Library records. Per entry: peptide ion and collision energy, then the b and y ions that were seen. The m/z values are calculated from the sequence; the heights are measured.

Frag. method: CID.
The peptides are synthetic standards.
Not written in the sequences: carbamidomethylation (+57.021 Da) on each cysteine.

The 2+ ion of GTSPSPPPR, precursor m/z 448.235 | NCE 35
159.076 1 b2
175.119 1 y1
233.642 5 y4^2+
246.108 1 b3
272.172 1 y2
277.158 2 y5^2+
325.685 100 y6^2+
343.161 1 b4
369.201 65 y7^2+
369.224 65 y3
419.725 1 y8^2+
430.193 89 b5
466.277 21 y4
527.246 1 b6
553.309 4 y5
624.299 1 b7
650.362 16 y6
721.352 1 b8
737.394 4 y7
838.442 1 y8

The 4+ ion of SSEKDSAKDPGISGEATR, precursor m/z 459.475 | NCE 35
174.106 1 y3^2+
175.071 6 b2
175.119 6 y1
238.627 2 y4^2+
267.138 13 y5^2+
274.122 5 b5^2+
276.167 19 y2
278.471 1 b8^3+
304.114 2 b3
310.654 63 y6^2+
317.638 1 b6^2+
347.204 43 y3
349.165 4 b10^3+
353.156 4 b7^2+
367.196 5 y7^2+
368.172 1 b11^3+
377.532 1 y11^3+
401.211 3 y12^3+
405.867 7 b12^3+
417.204 3 b8^2+
430.221 4 y13^3+
432.209 9 b4
434.877 63 b13^3+
444.233 9 y9^2+
468.564 1 y14^3+
474.717 11 b9^2+
476.246 24 y4
496.899 24 b15^3+
511.262 3 y15^3+
520.578 7 b16^3+
523.243 2 b10^2+
533.268 34 y5
547.236 4 b5
551.754 60 b11^2+
554.260 2 b17^3+
554.276 2 y16^3+
583.287 5 y17^3+
601.312 2 y12^2+
608.296 100 b12^2+
620.300 20 y6
634.268 1 b6
644.828 3 y13^2+
651.812 34 b13^2+
680.323 6 b14^2+
702.342 1 y14^2+
705.305 3 b7
733.384 3 y7
744.844 7 b15^2+
766.389 1 y15^2+
780.363 1 b16^2+
790.405 1 y8
833.400 1 b8
874.427 1 y17^2+
948.427 1 b9
1002.485 1 y10

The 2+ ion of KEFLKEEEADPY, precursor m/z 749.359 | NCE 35
258.145 1 b2
279.134 48 y2
388.221 1 b6^2+
394.161 4 y3
405.213 1 b3
452.742 1 b7^2+
465.198 1 y4
517.264 1 b8^2+
518.297 3 b4
547.256 1 y9^2+
594.241 3 y5
610.296 15 b10^2+
646.392 7 b5
658.822 32 b11^2+
685.312 6 y11^2+
723.283 3 y6
775.435 2 b6
852.326 2 y7
904.477 4 b7
980.421 3 y8
1033.520 6 b8
1093.505 2 y9
1104.557 12 b9
1219.584 100 b10
1240.573 3 y10
1369.616 4 y11

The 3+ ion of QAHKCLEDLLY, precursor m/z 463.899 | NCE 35
169.085 1 b3^2+
182.081 49 y1
200.103 1 b2
233.132 1 b4^2+
295.165 3 y2
313.147 1 b5^2+
337.162 1 b3
408.249 1 y3
434.211 1 b7^2+
523.276 1 y4
548.266 12 b9^2+
604.808 100 b10^2+
625.287 1 b5
631.316 1 y10^2+
652.319 1 y5
738.372 1 b6
765.403 1 y6
867.414 1 b7
982.441 1 b8
1095.525 1 b9

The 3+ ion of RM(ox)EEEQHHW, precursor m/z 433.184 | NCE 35
205.097 27 y1
217.097 1 b3^2+
240.111 16 y3^2+
281.618 4 b4^2+
304.140 31 y4^2+
304.144 31 b2
342.156 20 y2
346.139 6 b5^2+
410.169 4 b6^2+
433.183 1 y6^2+
433.186 1 b3
479.215 41 y3
547.228 100 b8^2+
562.229 37 b4
571.222 2 y8^2+
607.274 12 y4
691.272 28 b5
736.316 6 y5
819.330 5 b6
865.359 1 y6
956.389 12 b7
994.401 1 y7

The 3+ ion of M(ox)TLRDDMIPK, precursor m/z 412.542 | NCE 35
122.586 1 y2^2+
147.113 8 y1
179.128 2 y3^2+
244.166 60 y2
249.090 21 b2
302.162 5 y5^2+
317.155 12 b5^2+
357.250 57 y3
359.676 3 y6^2+
362.174 5 b3
374.668 18 b6^2+
437.726 26 y7^2+
440.189 5 b7^2+
488.290 27 y4
494.268 100 y8^2+
496.731 19 b8^2+
518.276 3 b4
544.792 31 y9^2+
545.257 38 b9^2+
603.317 7 y5
633.302 2 b5
718.344 3 y6
748.329 1 b6
879.370 5 b7
992.454 1 b8